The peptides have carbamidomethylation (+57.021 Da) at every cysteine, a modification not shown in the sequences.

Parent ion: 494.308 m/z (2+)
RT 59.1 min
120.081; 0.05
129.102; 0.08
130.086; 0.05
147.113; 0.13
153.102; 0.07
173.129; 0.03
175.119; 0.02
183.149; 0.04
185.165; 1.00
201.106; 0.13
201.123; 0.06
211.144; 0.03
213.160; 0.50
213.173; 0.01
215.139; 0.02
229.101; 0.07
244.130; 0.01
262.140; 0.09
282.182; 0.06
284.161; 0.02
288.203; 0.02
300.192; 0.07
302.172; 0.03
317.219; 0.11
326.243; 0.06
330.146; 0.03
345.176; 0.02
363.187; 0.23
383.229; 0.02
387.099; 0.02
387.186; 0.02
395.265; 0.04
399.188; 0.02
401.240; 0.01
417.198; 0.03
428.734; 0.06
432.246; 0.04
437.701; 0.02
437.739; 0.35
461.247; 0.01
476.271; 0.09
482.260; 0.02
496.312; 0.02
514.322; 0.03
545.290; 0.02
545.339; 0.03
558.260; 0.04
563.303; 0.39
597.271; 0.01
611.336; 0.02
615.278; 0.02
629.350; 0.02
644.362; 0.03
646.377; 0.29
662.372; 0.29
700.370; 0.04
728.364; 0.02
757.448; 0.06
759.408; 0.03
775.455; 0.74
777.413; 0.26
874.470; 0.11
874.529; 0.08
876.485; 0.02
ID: IVLVSLTDK
Estimated probability: 99%
Explained intensity: 66%; Cleavages seen: 8 of 8; Organism: Dehalobacter restrictus; Order taken from the database: none
Marked peaks:
- y1-18, 129.102
- y1-17, 130.086
- y1, 147.113
- int SL-28, 173.129
- a2, 185.165
- int SL, 201.123
- b2, 213.160
- int LT, 215.139
- y2-18, 244.130
- y2, 262.140
- int LVS-18, 282.182
- int SLT-18, 284.161
- int LVS, 300.192
- int SLT, 302.172
- b3, 326.243
- y3-18, 345.176
- y3, 363.187
- int VSLT, 401.240
- int SLTD, 417.198
- y4, 476.271
- y5-18, 545.290
- y5, 563.303
- y6-18, 644.362
- y6, 662.372
- y7-18, 757.448
- y7, 775.455
- y8, 874.529
Probably co-isolated: IPMTLDGLK (2+, m/z 494.28): b2 211.144, y3 317.219, y4 432.246, y6 646.377, b7 728.364, y7 777.413, y8 874.470

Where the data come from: The biological source of the sample is Dehalobacter restrictus. Enzymatic digestion was performed using trypsin. Fragmentation was carried out by HCD, with Orbitrap Exploris 480 as the instrument.